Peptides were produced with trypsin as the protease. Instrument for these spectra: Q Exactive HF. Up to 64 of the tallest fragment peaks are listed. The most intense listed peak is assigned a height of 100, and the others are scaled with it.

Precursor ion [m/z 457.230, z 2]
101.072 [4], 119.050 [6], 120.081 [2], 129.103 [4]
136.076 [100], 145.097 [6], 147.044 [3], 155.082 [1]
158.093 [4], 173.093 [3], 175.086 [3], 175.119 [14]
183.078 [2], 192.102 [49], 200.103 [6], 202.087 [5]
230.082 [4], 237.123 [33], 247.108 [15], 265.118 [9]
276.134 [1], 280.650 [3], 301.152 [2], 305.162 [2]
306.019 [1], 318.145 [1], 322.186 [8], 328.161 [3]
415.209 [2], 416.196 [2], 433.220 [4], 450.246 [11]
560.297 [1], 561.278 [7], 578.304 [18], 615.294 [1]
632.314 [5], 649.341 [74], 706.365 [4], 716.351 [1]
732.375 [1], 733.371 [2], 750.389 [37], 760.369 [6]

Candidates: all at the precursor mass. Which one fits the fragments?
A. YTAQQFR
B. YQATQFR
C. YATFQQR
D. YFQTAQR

A fits best.

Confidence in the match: 99%
Matched peaks:
101.072: imm(Q)
120.081: imm(F)
136.076: imm(Y)
145.097: int TA-CO
155.082: int TA-H2O
158.093: y1-NH3
173.093: int TA
175.119: y1
200.103: int AQ
237.123: a2
247.108: b2-H2O
265.118: b2
276.134: int QF
301.152: int TAQ
305.162: y2-NH3
318.145: b3-H2O
322.186: y2
328.161: int AQQ
433.220: y3-NH3
450.246: y3
560.297: y4-H2O
561.278: y4-NH3
578.304: y4
632.314: y5-NH3
649.341: y5
732.375: y6-H2O
750.389: y6